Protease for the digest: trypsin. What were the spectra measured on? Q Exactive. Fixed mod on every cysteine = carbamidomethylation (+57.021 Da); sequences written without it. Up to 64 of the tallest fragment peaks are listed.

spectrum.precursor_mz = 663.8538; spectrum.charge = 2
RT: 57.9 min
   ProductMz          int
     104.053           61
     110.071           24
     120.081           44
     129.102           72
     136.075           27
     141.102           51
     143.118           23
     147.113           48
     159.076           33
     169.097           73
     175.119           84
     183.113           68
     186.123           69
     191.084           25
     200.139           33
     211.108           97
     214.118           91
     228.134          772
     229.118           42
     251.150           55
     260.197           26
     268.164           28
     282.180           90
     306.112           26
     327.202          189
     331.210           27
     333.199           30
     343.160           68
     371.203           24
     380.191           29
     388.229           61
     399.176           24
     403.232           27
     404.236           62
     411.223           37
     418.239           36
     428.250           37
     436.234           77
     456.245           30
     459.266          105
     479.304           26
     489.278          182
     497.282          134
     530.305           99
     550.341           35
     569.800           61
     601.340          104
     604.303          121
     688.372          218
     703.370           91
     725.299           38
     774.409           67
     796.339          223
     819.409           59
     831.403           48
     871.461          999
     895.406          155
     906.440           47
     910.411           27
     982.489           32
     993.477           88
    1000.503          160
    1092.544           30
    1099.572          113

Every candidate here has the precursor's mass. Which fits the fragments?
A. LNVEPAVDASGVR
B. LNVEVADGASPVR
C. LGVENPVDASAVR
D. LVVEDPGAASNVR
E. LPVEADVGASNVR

Option A.

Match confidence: confident, 99%
Matched peaks:
- y9, 871.461
- b2, 228.134
- b3, 327.202
- y5, 489.278
- y10, 1000.503
- y6, 604.303
- y11, 1099.572
- b2-17, 211.108
- int NV, 214.118
- y7, 703.370
- y1, 175.119
- y9^2+, 436.234
- int PA, 169.097
- int NV-28, 186.123
- int NVE, 343.160
- y8, 774.409
- int PA-28, 141.102
- int VE, 229.118
- a4, 428.250
- y4, 418.239
- a2, 200.139
- int AS, 159.076
- y10-18, 982.489
- b4, 456.245
- int PAV, 268.164
- y3, 331.210